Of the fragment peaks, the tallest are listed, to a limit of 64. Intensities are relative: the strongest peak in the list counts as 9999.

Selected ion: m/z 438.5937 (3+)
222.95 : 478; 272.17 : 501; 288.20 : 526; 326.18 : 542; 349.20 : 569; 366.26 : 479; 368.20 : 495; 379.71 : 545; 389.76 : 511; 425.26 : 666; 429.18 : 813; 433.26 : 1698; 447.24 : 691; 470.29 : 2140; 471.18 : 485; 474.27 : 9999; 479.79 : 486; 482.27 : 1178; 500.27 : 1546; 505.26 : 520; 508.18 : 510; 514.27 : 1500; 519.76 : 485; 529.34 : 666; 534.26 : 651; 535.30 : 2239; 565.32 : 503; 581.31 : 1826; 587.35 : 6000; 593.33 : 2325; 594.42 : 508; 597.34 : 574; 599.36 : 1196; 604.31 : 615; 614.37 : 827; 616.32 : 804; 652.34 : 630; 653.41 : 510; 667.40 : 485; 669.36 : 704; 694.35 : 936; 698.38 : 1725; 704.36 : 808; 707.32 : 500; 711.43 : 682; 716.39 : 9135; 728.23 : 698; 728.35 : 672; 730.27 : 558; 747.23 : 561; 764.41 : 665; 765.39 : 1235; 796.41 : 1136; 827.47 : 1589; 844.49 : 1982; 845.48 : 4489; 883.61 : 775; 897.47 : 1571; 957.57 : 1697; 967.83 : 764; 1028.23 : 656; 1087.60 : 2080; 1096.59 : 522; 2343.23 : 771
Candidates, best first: {"KVEIKELGELR": "99%"}
Molecular formula: C58H104N16O18; Precursor error: -9.3 ppm; Share of listed intensity explained: 46%; Bonds covered: 6 of 10; Protein's organism: Homo sapiens; Order taken from the database: K1-E3, G8-E9, L10-R11
Explained peaks:
| m/z | ion |
|---|---|
| 288.20 | y2 |
| 474.27 | y4 |
| 587.35 | y5 |
| 716.39 | y6 |
| 844.49 | y7 |
| 957.57 | y8 |
| 470.29 | b4 |
| 698.38 | y6-H2O |
| 827.47 | y7-NH3 |
| 535.30 | y9-NH3(2+) |
| 500.27 | internal EIKE |

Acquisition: The biological source of the sample is Homo sapiens. Sample conditions: material: esophageal biopsy. Enzyme: trypsin. Instrument: timsTOF Pro 2.